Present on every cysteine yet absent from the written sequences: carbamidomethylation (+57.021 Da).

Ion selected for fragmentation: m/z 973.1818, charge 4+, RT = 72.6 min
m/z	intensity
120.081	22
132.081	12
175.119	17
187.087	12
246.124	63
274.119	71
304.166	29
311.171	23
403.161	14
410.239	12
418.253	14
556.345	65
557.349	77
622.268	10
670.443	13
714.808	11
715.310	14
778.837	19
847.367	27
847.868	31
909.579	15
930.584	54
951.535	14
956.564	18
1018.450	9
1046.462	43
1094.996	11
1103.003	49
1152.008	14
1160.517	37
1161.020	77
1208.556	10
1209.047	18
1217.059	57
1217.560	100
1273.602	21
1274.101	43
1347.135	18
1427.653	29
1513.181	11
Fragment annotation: {"y1": 175.119, "y11^2+": 714.808, "y12^2+": 778.837, "y13^2+": 847.367, "y17^2+": 1046.462, "y18^2+": 1103.003, "y19^2+": 1160.517, "y20^2+": 1217.059, "y21^2+": 1273.602, "y22^2+": 1347.135, "y25^2+": 1513.181, "b2": 274.119, "b3": 403.161, "y19-NH3^2+": 1152.008, "y20-NH3^2+": 1208.556, "a2": 246.124, "F immonium": 120.081, "y11^2+ isotope": 715.310, "y13^2+ isotope": 847.868, "y19^2+ isotope": 1161.020, "y20-NH3^2+ isotope": 1209.047, "y20^2+ isotope": 1217.560, "y21^2+ isotope": 1274.101}
Match: SWESFNNGDCFILDLGNNIHQWCGSNSNRYER - very likely
Mods: only the fixed ones
Formula: C166H237N51O55S2
Precursor mass error: +5.7 ppm
Explained intensity: 65%
Bonds covered: 13 of 31
Protein: Gelsolin (GSN, P06396)
Neutral mass: 3888.698 Da
Order not fixed by the main ion series: S1-W2, S4-N7, G8-C10, G16-I19, W22-E31

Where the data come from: The sample was prepared from Homo sapiens. Sample details: clinical group: histologically normal; time: adult; material: natural killer cells; extract: basic reversed-phase peptide fractionation; method: basic reversed-phase fractionation, LTQ Orbitrap Elite; fraction: 27. Which fragmentation method? HCD.